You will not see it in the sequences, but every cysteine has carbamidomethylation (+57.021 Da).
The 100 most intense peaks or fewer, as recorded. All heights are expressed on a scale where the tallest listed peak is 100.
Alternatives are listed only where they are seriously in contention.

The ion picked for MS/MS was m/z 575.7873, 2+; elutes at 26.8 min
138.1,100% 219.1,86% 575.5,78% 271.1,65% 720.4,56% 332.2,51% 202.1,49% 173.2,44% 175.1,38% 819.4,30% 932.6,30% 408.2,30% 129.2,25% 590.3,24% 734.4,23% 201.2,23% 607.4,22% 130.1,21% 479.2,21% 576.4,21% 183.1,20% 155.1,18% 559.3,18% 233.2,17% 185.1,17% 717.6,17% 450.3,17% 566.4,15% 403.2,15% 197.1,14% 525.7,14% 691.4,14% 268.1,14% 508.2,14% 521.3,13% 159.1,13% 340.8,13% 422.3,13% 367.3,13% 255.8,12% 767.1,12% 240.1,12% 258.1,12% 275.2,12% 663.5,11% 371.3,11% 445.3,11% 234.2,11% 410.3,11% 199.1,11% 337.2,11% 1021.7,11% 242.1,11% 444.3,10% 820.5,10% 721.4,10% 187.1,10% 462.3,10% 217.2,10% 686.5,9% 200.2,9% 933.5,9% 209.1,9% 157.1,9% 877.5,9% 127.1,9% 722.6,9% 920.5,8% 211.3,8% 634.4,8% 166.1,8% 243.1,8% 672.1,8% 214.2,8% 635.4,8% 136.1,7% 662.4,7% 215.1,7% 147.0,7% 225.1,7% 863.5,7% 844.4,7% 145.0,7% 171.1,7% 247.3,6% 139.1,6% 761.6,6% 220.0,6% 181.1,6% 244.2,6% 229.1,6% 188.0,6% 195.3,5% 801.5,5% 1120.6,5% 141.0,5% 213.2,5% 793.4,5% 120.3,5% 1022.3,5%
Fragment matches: y2 271.1 | y3 408.2 | y4 479.2 | y5 607.4 | y6 720.4 | y7 819.4 | y7++ 410.3 | y8 932.6 | b2 219.1 | b3 332.2 | y7-H2O 801.5 | b8-NH3 863.5 | a4 403.2 | y6 M+1 721.4 | y7 M+1 820.5 | y8 M+1 933.5
Suggested sequence: AM(+15.99)LVLQAHHD (99%)
Chemical formula: C49H79N15O15S
Theoretical neutral mass: 1149.5601 Da
Error: -0.0 ppm
Backbone bonds with an ion: 7 of 9
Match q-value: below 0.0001
Protein match: Glycogen debranching enzyme GlgX (glgX, I7GFV2)
Species: Mycolicibacterium smegmatis
Observed mass: 1149.560 Da
Order not shown by the fragments: A1-M2, H9-D10

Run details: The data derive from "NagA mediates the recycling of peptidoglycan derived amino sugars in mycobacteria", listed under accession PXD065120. Sample: Mycolicibacterium smegmatis. Sample details: material: whole cells; medium: Middlebrook 7H9; time: mid-exponential phase (OD600 0.8); genotype: wild type. Digestion of the proteins employed trypsin. Instrument for these spectra: Orbitrap Fusion. Fragment tolerance: 0.5 m/z.